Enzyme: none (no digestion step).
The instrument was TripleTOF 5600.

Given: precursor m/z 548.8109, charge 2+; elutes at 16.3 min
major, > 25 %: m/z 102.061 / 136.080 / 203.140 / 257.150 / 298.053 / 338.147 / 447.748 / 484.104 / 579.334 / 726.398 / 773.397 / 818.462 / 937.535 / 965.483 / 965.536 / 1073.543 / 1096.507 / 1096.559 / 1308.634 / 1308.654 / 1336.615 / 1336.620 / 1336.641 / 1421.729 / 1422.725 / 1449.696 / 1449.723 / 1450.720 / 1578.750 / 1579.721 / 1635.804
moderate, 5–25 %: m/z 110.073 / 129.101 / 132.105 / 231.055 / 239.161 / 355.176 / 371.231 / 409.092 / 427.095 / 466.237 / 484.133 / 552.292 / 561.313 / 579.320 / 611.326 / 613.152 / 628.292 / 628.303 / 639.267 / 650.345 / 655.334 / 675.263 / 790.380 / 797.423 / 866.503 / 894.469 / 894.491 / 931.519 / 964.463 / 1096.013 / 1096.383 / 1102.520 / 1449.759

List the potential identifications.
AEHKIFPAAL
Assignment confidence: very high, 99%

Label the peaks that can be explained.
110.07 → Imm-H
132.11 → y1
203.14 → y2
338.15 → b3
371.23 → y4
447.75 → b8^2
466.24 → b4
561.31 → b5-18
579.32 → b5
726.40 → b6
894.49 → b8
937.54 → a9
965.54 → b9

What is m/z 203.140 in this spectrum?
m/z 203.140 is y2: the last 2 residues (AL), charge 1+.

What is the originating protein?
Trifunctional purine biosynthetic protein adenosine-3 (GART, P22102), residues 979 to 988.

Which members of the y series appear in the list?
y1, y2 and y4.